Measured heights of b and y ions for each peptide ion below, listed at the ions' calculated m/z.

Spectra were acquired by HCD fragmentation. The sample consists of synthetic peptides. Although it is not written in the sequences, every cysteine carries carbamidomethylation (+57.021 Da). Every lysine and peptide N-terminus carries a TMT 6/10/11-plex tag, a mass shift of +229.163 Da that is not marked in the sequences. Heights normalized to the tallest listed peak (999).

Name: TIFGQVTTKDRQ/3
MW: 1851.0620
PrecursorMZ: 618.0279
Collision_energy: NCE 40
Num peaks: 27
147.08 100 y1
303.18 999 y2
331.22 719 b1
388.23 40 y4++
418.20 80 y3
438.76 30 y5++
444.30 829 b2
489.28 60 y6++
538.82 70 y7++
591.37 519 b3
602.85 40 y8++
631.36 140 y9++
648.39 470 b4
704.89 240 y10++
717.94 60 b9++
761.43 170 y11++
775.46 440 y4
776.45 789 b5
875.52 120 b6
876.51 130 y5
976.57 60 b7
977.56 220 y6
1076.63 110 y7
1077.61 70 b8
1204.68 30 y8
1261.71 130 y9
1408.77 100 y10

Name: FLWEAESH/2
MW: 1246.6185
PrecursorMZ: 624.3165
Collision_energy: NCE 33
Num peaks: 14
156.08 999 y1
243.11 609 y2
372.15 80 y3
377.24 110 b1
443.19 100 y4
490.32 180 b2
572.23 30 y5
676.40 140 b3
758.31 20 y6
805.44 280 b4
871.39 10 y7
876.48 200 b5
1005.52 330 b6
1092.56 220 b7

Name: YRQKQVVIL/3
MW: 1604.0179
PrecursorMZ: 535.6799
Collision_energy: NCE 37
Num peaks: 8
132.10 219 y1
245.19 296 y2
275.17 94 b2++
517.83 203 b4++
581.86 219 b5++
631.39 765 b6++
680.93 999 b7++
737.47 109 b8++